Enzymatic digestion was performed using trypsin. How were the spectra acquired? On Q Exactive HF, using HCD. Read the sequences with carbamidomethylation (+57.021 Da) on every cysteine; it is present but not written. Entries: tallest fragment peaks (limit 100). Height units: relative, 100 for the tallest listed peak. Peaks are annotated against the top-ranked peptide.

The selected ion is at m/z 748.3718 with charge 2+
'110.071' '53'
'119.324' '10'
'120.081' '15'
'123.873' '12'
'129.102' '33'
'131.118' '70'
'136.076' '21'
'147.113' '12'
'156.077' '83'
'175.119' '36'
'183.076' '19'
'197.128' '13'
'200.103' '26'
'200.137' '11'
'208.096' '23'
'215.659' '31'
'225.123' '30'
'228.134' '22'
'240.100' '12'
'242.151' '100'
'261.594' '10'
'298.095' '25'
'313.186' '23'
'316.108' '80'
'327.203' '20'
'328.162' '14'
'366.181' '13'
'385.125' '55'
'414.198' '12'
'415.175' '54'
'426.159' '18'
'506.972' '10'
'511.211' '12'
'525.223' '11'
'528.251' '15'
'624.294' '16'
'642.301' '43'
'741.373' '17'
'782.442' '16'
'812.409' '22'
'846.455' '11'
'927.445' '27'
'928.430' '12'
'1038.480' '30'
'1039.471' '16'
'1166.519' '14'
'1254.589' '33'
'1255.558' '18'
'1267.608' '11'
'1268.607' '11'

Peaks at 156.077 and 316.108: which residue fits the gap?
Delta = 160.031; match: cysteine (C) with carbamidomethylation (residue mass 160.031).

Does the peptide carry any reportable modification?
None.

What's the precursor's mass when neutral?
1494.729 Da; that is (m/z − 1.00728) times 2.

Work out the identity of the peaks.
y1 at 156.077; y2 at 316.108; y3 at 415.175; y5 at 642.301; y6 at 741.373; y7 at 812.409; y8 at 927.445; y11 at 1254.589; b2 at 242.151; b3 at 313.186; y2-H2O at 298.095; y9-NH3 at 1038.480; y10-NH3 at 1166.519; b2-NH3 at 225.123; internal-QA at 200.103; internal-NI at 228.134; internal-VNI at 327.203; internal-QAQ at 328.162; internal-QDAV at 414.198; imm. H at 110.071

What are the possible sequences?
LQAQQDAVNIVCH - very strong

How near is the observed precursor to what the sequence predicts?
By calculation the m/z is 748.3697, which means an error of +2.8 ppm.

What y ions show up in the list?
y1, y2, y3, y5, y6, y7, y8 and y11.